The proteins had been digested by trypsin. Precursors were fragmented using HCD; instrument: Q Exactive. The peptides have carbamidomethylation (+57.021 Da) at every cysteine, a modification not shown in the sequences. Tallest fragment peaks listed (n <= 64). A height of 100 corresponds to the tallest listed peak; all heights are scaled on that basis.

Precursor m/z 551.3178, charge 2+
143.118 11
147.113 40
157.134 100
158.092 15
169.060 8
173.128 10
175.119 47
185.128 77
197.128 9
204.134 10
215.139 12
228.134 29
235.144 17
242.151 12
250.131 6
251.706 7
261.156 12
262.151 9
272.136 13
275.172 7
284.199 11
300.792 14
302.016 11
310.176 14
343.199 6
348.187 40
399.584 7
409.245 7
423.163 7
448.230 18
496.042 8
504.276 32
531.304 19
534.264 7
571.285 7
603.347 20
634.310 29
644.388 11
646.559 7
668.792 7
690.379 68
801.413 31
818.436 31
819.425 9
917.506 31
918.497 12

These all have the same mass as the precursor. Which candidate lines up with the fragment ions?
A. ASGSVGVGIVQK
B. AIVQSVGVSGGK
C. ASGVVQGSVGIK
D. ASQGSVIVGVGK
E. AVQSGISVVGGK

B fits best. Matched fragment ions of the b and y series: 2 for A, 11 for B, 1 for C, 2 for D and 3 for E.

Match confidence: confident
Fragment ions:
147.113,y1
157.134,a2
185.128,b2
204.134,y2
228.134,int. VQ
261.156,y3
284.199,b3
343.199,int. SVGV
348.187,y4
504.276,y6
603.347,y7
690.379,y8
801.413,y9-NH3
818.436,y9
917.506,y10